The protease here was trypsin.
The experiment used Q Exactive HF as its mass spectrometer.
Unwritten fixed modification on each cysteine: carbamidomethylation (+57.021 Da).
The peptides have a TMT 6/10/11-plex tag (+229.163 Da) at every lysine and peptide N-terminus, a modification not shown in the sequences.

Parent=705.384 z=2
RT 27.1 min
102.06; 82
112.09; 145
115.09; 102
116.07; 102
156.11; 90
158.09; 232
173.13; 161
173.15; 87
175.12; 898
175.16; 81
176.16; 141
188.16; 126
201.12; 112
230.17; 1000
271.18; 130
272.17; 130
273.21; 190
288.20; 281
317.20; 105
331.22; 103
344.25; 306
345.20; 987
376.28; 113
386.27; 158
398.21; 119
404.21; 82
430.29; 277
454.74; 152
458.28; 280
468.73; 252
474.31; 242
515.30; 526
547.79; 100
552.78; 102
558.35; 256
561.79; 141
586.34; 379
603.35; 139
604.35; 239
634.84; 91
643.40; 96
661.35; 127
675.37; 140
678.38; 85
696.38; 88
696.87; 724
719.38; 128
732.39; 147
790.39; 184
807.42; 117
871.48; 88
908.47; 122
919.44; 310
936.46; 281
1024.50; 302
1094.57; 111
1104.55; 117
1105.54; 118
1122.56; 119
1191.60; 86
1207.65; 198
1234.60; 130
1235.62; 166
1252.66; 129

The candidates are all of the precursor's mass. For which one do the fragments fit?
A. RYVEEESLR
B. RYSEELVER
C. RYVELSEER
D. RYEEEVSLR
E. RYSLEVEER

Answer: D (RYEEEVSLR). Matched b and y ions: 6 for A, 3 for B, 3 for C, 14 for D and 3 for E.

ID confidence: 99%
Assignments:
mz,ion
102.06,immonium E
112.09,immonium R-NH3
158.09,y1-NH3
173.13,int. SL-CO
175.12,y1
201.12,int. SL
230.17,intact tag
271.18,y2-NH3
288.20,y2
386.27,b1
404.21,b4^2
468.73,b5^2
474.31,y4
552.78,b7-H2O^2
561.79,b7^2
603.35,y5
661.35,b3-NH3
678.38,b3
696.38,precursor-H2O^2
696.87,precursor-NH3^2
732.39,y6
790.39,b4-NH3
807.42,b4
908.47,a5
919.44,b5-NH3
936.46,b5
1024.50,y8
1094.57,a7
1104.55,b7-H2O
1105.54,b7-NH3
1122.56,b7